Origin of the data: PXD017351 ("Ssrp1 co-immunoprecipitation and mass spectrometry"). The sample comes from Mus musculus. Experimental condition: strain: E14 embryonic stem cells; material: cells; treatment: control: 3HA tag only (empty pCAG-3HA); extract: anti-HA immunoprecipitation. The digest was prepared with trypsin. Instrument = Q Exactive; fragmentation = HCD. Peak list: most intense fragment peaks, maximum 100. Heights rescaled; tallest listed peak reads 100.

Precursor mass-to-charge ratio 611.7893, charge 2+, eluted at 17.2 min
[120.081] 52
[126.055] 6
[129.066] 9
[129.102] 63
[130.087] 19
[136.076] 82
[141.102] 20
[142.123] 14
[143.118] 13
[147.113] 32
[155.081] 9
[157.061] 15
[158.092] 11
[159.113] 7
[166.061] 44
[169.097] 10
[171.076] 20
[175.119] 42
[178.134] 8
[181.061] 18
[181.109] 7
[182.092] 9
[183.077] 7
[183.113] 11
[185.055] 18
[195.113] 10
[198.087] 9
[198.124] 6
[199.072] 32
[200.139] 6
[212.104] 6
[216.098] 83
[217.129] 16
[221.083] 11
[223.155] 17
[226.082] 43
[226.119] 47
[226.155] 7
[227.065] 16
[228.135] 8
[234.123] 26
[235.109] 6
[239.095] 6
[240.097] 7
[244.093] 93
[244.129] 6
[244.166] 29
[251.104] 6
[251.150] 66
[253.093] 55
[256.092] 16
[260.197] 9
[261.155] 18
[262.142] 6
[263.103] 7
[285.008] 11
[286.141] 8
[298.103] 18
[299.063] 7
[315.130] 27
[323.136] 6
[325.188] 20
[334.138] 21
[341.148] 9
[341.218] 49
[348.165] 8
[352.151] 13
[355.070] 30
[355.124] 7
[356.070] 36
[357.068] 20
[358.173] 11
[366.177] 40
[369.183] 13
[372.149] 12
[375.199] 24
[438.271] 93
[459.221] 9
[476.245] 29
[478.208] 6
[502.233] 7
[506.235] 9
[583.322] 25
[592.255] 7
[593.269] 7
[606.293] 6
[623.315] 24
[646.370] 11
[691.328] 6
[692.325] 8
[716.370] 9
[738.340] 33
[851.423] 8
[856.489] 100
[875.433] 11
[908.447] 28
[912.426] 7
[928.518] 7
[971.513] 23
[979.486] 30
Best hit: NEAGIDFTNNK (99%)
PTMs: none; Theoretical neutral mass: 1221.5626 Da; Mass error: +1.2 ppm; Cleavages seen: 9 of 10; Taxon: Mus musculus
What each peak is: 244.093: b2 | 216.098: a2 | 129.102: y1-H2O | 120.081: Imm-F | 226.082: b2-H2O | 738.340: y6 | 147.113: y1 | 979.486: y9 | 476.245: y4 | 908.447: y8 | 315.130: b3 | 375.199: y3 | 623.315: y5 | 130.087: y1-NH3 | 261.155: y2 | 298.103: b3-NH3 | 227.065: b2-NH3 | 372.149: b4 | 358.173: y3-NH3 | 459.221: y4-NH3 | 851.423: y7 | 286.141: int. GID | 355.124: b4-NH3 | 244.129: y2-NH3 | 606.293: y5-NH3